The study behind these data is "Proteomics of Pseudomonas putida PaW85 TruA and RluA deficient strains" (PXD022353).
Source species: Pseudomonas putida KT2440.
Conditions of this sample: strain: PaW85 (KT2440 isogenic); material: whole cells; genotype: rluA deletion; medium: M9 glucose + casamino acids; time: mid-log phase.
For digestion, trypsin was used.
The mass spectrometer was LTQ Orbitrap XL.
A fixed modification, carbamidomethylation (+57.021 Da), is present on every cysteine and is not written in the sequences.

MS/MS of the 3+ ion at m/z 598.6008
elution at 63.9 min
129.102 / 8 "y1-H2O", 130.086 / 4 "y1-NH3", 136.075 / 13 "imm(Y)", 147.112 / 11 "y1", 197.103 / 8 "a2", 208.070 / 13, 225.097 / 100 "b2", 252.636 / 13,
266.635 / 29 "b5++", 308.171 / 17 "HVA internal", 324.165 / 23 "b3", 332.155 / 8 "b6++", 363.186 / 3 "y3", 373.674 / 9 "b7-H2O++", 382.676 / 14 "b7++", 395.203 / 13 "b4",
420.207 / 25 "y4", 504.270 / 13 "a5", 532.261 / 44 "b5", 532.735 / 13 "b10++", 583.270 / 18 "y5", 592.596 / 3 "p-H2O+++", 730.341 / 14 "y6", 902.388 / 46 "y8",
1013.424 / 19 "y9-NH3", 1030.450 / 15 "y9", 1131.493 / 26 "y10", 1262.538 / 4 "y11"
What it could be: {"SHVAHMTQGDFYGSEK": "secure, 99%"}
PTMs: none
Elemental formula: C77H112N22O26S
Calculated mass: 1792.7839 Da
Error: -1.8 ppm
Matched intensity: 95%
From protein: Isocitrate dehydrogenase [NADP] (idh, Q88FS1)
Order not shown by the fragments: S1-H2, G9-D10, S14-E15